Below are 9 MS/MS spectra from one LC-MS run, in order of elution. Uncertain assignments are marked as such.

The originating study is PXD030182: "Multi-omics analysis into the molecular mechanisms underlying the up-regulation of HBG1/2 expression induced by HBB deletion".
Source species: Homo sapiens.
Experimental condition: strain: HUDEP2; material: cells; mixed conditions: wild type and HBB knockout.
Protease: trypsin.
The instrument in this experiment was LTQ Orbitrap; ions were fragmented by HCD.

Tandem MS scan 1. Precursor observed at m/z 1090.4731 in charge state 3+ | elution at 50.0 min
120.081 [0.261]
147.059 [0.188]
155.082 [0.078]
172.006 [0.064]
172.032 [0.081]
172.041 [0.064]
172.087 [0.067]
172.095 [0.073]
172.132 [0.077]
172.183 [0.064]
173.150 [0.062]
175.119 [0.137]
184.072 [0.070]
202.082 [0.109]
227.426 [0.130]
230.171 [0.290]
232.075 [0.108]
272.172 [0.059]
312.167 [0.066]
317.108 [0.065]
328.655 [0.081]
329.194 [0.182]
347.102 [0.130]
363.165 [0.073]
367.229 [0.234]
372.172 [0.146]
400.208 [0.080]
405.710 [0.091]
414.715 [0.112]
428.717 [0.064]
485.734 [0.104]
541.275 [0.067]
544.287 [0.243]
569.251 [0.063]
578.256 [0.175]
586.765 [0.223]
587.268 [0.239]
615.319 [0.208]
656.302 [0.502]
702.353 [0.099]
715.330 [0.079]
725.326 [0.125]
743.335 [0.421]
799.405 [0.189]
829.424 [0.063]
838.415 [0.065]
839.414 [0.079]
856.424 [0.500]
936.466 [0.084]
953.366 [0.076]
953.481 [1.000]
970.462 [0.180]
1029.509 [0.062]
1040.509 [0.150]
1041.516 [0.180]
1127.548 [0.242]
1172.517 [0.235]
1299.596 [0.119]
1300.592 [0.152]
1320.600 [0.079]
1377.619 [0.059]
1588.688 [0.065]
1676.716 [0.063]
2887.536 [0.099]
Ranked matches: {"[+229.1629]-HC[+71.0371]DSINSDFGSESGGC[+71.0371]GDSSPGPSASQGPR at M+3": "fairly confident, 90%"}
Organism: Homo sapiens
Matched peaks:
* 175.119 = y1
* 272.172 = y2
* 329.194 = y3
* 544.287 = y5
* 615.319 = y6
* 702.353 = y7
* 799.405 = y8
* 400.208 = y8 2+
* 953.481 = y10
* 1040.509 = y11
* 1127.548 = y12
* 1299.596 = y14
* 367.229 = b1
* 541.275 = b2
* 656.302 = b3
* 328.655 = b3 2+
* 743.335 = b4
* 372.172 = b4 2+
* 856.424 = b5
* 428.717 = b5 2+
* 970.462 = b6
* 485.734 = b6 2+
* 1172.517 = b8
* 586.765 = b8 2+
* 312.167 = y3-NH3
* 725.326 = b4-H2O
* 363.165 = b4-H2O 2+
* 838.415 = b5-H2O
* 578.256 = b8-NH3 2+
* 155.082 = internal PG
* 184.072 = internal NS-H2O
* 202.082 = internal NS
* 232.075 = internal GC[+71.0371]
* 317.108 = internal NSD
* 347.102 = internal C[+71.0371]GD
* 120.081 = imm F
* 230.171 = intact tag
* 587.268 = b8 2+ isotope
* 839.414 = b5-H2O isotope
* 1041.516 = y11 isotope
* 1300.592 = y14 isotope

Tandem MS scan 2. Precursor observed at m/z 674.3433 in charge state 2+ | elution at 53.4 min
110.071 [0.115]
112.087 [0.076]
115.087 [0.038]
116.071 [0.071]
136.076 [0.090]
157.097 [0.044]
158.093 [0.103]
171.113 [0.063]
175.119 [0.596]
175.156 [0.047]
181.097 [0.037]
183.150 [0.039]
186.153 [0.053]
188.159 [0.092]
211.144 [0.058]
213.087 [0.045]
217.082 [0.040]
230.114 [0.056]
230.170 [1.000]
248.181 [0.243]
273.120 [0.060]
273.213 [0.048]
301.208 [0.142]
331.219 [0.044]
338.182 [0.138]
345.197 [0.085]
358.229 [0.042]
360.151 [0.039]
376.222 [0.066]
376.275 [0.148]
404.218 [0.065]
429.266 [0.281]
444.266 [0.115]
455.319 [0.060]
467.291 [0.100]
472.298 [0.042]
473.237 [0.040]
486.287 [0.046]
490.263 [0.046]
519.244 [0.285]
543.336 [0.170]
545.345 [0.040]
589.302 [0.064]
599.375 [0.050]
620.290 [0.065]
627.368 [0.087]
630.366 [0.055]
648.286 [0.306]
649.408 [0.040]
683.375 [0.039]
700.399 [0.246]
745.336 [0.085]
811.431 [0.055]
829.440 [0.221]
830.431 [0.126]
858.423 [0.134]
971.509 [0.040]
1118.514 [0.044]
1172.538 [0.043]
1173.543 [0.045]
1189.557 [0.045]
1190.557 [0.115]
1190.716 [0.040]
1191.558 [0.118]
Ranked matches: {"[+229.1629]-C[+71.0371]DEPILSN[+0.9840]R": "fairly confident, 90%"}
Organism: Homo sapiens
Matched peaks:
* 175.119 = y1
* 490.263 = y4
* 700.399 = y6
* 829.440 = y7
* 404.218 = b1
* 519.244 = b2
* 648.286 = b3
* 745.336 = b4
* 858.423 = b5
* 971.509 = b6
* 158.093 = y1-NH3
* 273.120 = y2-NH3
* 360.151 = y3-NH3
* 473.237 = y4-NH3
* 683.375 = y6-NH3
* 811.431 = y7-H2O
* 376.222 = a1
* 620.290 = a3
* 830.431 = a5
* 112.087 = imm R-NH3
* 230.170 = intact tag

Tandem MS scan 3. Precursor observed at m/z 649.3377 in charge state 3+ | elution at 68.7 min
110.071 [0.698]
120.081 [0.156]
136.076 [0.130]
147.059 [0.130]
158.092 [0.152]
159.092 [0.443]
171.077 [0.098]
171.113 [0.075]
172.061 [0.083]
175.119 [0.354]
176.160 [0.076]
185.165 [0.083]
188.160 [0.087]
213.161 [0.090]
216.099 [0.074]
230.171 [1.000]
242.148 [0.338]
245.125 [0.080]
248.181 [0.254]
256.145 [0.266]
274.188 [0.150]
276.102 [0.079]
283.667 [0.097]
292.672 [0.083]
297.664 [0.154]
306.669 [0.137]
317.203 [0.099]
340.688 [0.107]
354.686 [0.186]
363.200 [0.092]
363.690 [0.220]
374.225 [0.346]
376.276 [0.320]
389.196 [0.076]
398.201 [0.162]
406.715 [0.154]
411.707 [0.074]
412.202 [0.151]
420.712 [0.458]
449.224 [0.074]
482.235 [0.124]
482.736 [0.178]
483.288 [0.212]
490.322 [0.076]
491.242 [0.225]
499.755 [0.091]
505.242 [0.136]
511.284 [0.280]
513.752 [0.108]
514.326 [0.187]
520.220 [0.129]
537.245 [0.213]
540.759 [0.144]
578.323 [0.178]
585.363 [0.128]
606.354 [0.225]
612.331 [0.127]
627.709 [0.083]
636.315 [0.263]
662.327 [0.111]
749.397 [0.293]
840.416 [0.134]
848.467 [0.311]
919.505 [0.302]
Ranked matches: {"[+229.1629]-SGHTNNWAVLVC[+71.0371]TSR at M+1": "fairly confident, 90%"}
Organism: Homo sapiens
Matched peaks:
* 175.119 = y1
* 363.200 = y3
* 537.245 = y4
* 636.315 = y5
* 749.397 = y6
* 848.467 = y7
* 919.505 = y8
* 317.203 = b1
* 374.225 = b2
* 511.284 = b3
* 256.145 = b3 2+
* 612.331 = b4
* 306.669 = b4 2+
* 363.690 = b5 2+
* 840.416 = b6
* 420.712 = b6 2+
* 513.752 = b7 2+
* 158.092 = y1-NH3
* 245.125 = y2-NH3
* 520.220 = y4-NH3
* 297.664 = b4-H2O 2+
* 354.686 = b5-H2O 2+
* 411.707 = b6-H2O 2+
* 412.202 = b6-NH3 2+
* 505.242 = b7-NH3 2+
* 540.759 = b8-NH3 2+
* 483.288 = a3
* 171.113 = internal AV
* 185.165 = internal VL-CO
* 213.161 = internal VL
* 216.099 = internal TN
* 276.102 = internal C[+71.0371]T
* 110.071 = imm H
* 159.092 = imm W
* 230.171 = intact tag

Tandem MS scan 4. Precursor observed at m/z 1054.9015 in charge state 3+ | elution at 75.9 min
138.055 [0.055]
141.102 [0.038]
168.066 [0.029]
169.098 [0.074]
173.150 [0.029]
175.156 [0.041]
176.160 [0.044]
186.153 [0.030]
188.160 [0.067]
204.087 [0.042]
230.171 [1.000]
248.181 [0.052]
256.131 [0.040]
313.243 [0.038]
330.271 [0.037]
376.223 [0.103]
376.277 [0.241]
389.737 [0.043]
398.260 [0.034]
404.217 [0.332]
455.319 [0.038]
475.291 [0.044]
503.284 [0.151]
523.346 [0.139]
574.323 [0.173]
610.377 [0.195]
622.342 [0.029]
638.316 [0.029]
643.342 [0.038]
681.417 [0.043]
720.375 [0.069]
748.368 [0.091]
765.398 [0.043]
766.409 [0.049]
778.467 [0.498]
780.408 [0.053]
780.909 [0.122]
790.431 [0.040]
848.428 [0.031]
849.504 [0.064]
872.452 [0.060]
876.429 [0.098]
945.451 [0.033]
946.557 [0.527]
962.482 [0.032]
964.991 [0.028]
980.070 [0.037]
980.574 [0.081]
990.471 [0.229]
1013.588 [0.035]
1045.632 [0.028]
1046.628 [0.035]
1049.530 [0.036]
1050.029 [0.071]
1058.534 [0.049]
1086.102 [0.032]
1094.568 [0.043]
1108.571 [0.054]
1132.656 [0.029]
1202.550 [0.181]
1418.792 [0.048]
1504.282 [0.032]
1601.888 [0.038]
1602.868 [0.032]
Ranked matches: {"[+229.1629]-C[+71.0371]VAC[+71.0371]QNPDK[+229.1629]PSPSTSVPAPASFK[+229.1629] at M+2": "fairly confident, 90%"}
Organism: Homo sapiens
Matched peaks:
* 376.277 = y1
* 523.346 = y2
* 610.377 = y3
* 681.417 = y4
* 778.467 = y5
* 389.737 = y5 2+
* 849.504 = y6
* 946.557 = y7
* 1045.632 = y8
* 1132.656 = y9
* 1601.888 = y14
* 980.070 = y15 2+
* 1086.102 = y17 2+
* 404.217 = b1
* 503.284 = b2
* 574.323 = b3
* 748.368 = b4
* 876.429 = b5
* 990.471 = b6
* 1202.550 = b8
* 780.408 = b9 2+
* 872.452 = b11 2+
* 1058.534 = b15 2+
* 1049.530 = b15-H2O 2+
* 1050.029 = b15-NH3 2+
* 376.223 = a1
* 475.291 = a2
* 720.375 = a4
* 848.428 = a5
* 962.482 = a6
* 141.102 = internal PA-CO
* 169.098 = internal PA
* 256.131 = internal PAS
* 455.319 = internal K[+229.1629]P
* 230.171 = intact tag
* 780.909 = b9 2+ isotope
* 980.574 = y15 2+ isotope
* 1046.628 = y8 isotope

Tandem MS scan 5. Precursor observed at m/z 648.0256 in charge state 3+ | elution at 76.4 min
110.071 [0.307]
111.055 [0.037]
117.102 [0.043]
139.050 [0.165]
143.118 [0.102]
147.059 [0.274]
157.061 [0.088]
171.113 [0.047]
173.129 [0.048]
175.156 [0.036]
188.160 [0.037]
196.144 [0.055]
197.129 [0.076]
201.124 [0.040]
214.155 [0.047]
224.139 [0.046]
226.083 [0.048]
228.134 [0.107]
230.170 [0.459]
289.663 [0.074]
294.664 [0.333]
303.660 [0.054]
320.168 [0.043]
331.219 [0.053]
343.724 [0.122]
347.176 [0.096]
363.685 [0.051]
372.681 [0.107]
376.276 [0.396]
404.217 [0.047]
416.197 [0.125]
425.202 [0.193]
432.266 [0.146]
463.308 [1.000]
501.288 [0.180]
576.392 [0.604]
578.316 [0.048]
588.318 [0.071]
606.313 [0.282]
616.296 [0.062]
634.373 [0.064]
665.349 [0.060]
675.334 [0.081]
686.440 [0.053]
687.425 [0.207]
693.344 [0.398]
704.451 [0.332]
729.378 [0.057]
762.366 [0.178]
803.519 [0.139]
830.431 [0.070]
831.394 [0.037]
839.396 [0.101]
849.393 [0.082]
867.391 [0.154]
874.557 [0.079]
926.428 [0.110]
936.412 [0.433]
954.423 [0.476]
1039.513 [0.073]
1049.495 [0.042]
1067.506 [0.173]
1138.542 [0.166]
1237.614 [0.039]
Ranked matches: {"[+229.1629]-TTC[+71.0371]SC[+71.0371]SLAVQLSK[+229.1629] at M+1": "fairly confident, 90%"}
Organism: Homo sapiens
Matched peaks:
* 376.276 = y1
* 463.308 = y2
* 576.392 = y3
* 704.451 = y4
* 803.519 = y5
* 874.557 = y6
* 331.219 = b1
* 432.266 = b2
* 606.313 = b3
* 693.344 = b4
* 867.391 = b5
* 954.423 = b6
* 1067.506 = b7
* 1138.542 = b8
* 1237.614 = b9
* 686.440 = y4-H2O
* 687.425 = y4-NH3
* 343.724 = y4-H2O 2+
* 675.334 = b4-H2O
* 936.412 = b6-H2O
* 1049.495 = b7-H2O
* 578.316 = a3
* 665.349 = a4
* 839.396 = a5
* 926.428 = a6
* 1039.513 = a7
* 143.118 = internal AV-CO
* 171.113 = internal AV
* 173.129 = internal SL-CO
* 201.124 = internal SL
* 228.134 = internal VQ
* 230.170 = intact tag

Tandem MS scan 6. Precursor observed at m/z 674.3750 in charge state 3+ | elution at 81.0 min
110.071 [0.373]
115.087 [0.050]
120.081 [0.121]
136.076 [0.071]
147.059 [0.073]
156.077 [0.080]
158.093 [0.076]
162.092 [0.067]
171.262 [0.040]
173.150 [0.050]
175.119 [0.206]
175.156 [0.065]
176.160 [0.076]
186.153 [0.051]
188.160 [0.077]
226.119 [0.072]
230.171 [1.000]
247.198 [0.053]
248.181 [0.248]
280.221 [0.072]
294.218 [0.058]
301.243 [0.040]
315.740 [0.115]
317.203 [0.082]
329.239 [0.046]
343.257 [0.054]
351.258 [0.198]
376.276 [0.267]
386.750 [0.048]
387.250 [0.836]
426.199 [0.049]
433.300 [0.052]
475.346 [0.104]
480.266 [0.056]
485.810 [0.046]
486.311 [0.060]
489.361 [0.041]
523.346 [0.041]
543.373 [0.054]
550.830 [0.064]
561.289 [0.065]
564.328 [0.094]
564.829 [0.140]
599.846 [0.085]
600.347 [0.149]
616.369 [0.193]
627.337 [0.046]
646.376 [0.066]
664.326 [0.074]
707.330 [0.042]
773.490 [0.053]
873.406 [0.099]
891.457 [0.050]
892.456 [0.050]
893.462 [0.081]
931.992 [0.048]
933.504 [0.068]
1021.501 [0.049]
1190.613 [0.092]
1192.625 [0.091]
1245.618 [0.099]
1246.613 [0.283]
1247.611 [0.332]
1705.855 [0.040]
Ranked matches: {"[+229.1629]-K[+229.1629]ADPQEAINC[+71.0371]LMR at M+3": "tentative, 55%"}
Matched peaks:
* 175.119 = y1
* 707.330 = y5
* 891.457 = y7
* 1245.618 = y10
* 294.218 = b1 2+
* 773.490 = b3
* 387.250 = b3 2+
* 564.328 = b6 2+
* 599.846 = b7 2+
* 158.093 = y1-NH3
* 426.199 = internal PQEA
* 230.171 = intact tag
* 564.829 = b6 2+ isotope
* 600.347 = b7 2+ isotope
* 892.456 = y7 isotope
* 893.462 = y7 2nd isotope
* 1246.613 = y10 isotope
* 1247.611 = y10 2nd isotope

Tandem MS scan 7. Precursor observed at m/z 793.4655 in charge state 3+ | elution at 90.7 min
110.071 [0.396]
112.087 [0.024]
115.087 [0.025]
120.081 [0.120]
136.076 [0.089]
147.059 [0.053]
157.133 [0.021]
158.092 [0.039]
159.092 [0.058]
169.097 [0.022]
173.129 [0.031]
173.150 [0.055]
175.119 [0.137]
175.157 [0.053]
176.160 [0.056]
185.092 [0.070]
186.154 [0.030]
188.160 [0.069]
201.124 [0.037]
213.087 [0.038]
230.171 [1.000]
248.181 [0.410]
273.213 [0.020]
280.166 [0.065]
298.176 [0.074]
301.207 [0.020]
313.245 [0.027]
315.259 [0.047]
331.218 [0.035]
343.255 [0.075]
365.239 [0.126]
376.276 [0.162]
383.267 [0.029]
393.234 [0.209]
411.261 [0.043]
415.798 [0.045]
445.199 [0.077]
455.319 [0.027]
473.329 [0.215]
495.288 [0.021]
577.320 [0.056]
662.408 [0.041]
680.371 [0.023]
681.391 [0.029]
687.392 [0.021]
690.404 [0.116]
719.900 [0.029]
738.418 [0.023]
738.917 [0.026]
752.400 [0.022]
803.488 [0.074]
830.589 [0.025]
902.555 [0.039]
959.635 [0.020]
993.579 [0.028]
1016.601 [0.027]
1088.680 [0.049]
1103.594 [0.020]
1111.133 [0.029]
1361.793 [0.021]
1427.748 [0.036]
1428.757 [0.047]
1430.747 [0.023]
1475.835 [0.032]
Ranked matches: {"[+229.1629]-YPSIIVNC[+71.0371]VEEK[+229.1629]PK[+229.1629] at M+1": "fairly confident, 90%"}
Organism: Homo sapiens
Matched peaks:
* 376.276 = y1
* 473.329 = y2
* 830.589 = y3
* 415.798 = y3 2+
* 959.635 = y4
* 1088.680 = y5
* 1361.793 = y7
* 1475.835 = y8
* 738.418 = y8 2+
* 393.234 = b1
* 577.320 = b3
* 690.404 = b4
* 803.488 = b5
* 902.555 = b6
* 1016.601 = b7
* 455.319 = y2-H2O
* 365.239 = a1
* 662.408 = a4
* 280.166 = internal PSI-H2O
* 298.176 = internal PSI
* 411.261 = internal PSII
* 136.076 = imm Y
* 230.171 = intact tag
* 738.917 = y8 2+ isotope

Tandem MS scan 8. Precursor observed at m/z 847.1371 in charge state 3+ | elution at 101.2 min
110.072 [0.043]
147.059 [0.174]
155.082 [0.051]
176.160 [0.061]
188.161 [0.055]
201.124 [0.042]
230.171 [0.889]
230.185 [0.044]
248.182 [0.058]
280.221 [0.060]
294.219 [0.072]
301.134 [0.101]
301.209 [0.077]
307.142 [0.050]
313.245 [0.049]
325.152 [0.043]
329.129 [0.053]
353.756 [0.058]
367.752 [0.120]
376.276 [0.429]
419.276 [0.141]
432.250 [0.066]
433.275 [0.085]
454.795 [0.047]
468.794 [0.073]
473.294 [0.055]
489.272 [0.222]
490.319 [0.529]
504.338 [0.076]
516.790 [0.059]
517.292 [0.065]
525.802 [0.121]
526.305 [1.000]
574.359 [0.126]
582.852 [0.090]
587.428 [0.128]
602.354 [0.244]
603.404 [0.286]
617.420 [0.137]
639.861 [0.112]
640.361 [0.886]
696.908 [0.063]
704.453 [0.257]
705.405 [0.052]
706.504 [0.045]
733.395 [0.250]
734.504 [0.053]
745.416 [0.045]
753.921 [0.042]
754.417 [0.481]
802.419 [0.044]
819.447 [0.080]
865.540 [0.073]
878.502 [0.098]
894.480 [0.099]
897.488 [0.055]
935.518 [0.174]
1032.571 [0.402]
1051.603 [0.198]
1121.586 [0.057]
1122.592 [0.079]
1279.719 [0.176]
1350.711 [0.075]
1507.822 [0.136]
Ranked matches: {"[+229.1629]-K[+229.1629]FMADIDLDPGC[+71.0371]TLNK[+229.1629]": "fairly confident, 90%"}
Organism: Homo sapiens
Matched peaks:
* 376.276 = y1
* 490.319 = y2
* 603.404 = y3
* 704.453 = y4
* 878.502 = y5
* 935.518 = y6
* 1032.571 = y7
* 516.790 = y7 2+
* 802.419 = y12 2+
* 587.428 = b1
* 294.219 = b1 2+
* 734.504 = b2
* 367.752 = b2 2+
* 865.540 = b3
* 433.275 = b3 2+
* 468.794 = b4 2+
* 1051.603 = b5
* 526.305 = b5 2+
* 582.852 = b6 2+
* 1279.719 = b7
* 640.361 = b7 2+
* 696.908 = b8 2+
* 1507.822 = b9
* 754.417 = b9 2+
* 473.294 = y2-NH3
* 745.416 = b9-H2O 2+
* 706.504 = a2
* 155.082 = internal PG
* 329.129 = internal PGC[+71.0371]
* 230.171 = intact tag
* 517.292 = y7 2+ isotope

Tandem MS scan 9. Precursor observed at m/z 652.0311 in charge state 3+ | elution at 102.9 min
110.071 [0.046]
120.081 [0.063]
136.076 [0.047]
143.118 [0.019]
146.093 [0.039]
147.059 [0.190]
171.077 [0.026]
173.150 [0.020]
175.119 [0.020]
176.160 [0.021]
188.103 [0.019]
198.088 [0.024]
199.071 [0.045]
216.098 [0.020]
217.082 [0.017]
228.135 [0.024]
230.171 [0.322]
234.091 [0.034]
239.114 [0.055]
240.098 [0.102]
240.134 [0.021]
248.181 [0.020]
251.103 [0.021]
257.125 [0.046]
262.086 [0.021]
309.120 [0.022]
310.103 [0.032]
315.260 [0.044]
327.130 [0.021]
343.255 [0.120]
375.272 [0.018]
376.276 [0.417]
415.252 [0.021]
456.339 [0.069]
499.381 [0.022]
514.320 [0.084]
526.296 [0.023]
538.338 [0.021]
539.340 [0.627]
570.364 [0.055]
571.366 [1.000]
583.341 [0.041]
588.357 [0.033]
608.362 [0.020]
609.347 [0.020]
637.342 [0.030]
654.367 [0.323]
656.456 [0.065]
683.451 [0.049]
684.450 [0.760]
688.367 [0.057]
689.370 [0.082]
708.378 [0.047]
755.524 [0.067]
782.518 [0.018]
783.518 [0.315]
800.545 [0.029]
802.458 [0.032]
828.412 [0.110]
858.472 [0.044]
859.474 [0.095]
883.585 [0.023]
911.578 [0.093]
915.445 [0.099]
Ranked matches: {"[+229.1629]-LLDLVQQSC[+71.0371]N[+0.9840]YK[+229.1629]": "fairly confident, 90%"}
Organism: Homo sapiens
Matched peaks:
* 376.276 = y1
* 539.340 = y2
* 654.367 = y3
* 828.412 = y4
* 915.445 = y5
* 343.255 = b1
* 456.339 = b2
* 571.366 = b3
* 684.450 = b4
* 783.518 = b5
* 911.578 = b6
* 637.342 = y3-NH3
* 315.260 = a1
* 656.456 = a4
* 755.524 = a5
* 883.585 = a6
* 188.103 = internal QS-CO
* 198.088 = internal QS-H2O
* 216.098 = internal QS
* 228.135 = internal VQ
* 234.091 = internal SC[+71.0371]-CO
* 257.125 = internal QQ
* 262.086 = internal SC[+71.0371]
* 136.076 = imm Y
* 230.171 = intact tag